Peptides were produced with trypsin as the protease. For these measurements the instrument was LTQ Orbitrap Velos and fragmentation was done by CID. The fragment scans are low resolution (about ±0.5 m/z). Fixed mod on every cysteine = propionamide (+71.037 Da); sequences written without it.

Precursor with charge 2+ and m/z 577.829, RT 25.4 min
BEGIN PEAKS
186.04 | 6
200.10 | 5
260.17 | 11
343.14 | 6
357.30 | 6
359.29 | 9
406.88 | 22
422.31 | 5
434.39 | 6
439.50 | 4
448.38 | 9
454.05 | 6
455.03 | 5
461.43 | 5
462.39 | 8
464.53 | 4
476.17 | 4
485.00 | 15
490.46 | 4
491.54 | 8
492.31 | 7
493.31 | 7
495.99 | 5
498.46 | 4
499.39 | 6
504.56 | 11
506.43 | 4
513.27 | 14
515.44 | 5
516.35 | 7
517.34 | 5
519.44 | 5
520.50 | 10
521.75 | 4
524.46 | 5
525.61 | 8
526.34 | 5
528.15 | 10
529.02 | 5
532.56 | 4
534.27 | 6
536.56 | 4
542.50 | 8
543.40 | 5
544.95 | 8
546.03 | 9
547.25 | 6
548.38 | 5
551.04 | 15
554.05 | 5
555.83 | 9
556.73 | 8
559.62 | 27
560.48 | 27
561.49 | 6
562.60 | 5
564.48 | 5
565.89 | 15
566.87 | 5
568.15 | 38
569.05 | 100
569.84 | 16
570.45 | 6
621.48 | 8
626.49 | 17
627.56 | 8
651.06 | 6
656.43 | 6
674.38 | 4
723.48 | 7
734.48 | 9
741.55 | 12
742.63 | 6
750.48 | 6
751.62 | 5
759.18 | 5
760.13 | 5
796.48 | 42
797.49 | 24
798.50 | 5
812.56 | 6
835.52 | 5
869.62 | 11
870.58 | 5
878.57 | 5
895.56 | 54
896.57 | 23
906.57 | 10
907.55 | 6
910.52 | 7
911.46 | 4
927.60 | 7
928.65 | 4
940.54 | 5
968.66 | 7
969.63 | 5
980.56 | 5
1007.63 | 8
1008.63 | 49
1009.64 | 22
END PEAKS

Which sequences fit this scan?
NIDRAPEVLK, near certain

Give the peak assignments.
{"260.17": "y2", "343.14": "b3", "359.29": "y3", "406.88": "y7++", "448.38": "b8++", "499.39": "b4", "569.05": "p-H2O++", "570.45": "b5", "656.43": "y6", "796.48": "b7", "797.49": "b7 isotope", "812.56": "y7", "878.57": "b8-NH3", "895.56": "b8", "896.57": "b8 isotope", "910.52": "y8-NH3", "911.46": "y8-NH3 isotope", "927.60": "y8", "928.65": "y8 isotope", "1008.63": "b9", "1009.64": "b9 isotope"}

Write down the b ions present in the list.
b3, b4, b5, b7, b8 and b9.

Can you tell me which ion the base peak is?
The peak at m/z 569.05 is p-H2O++: the whole peptide after loss of water.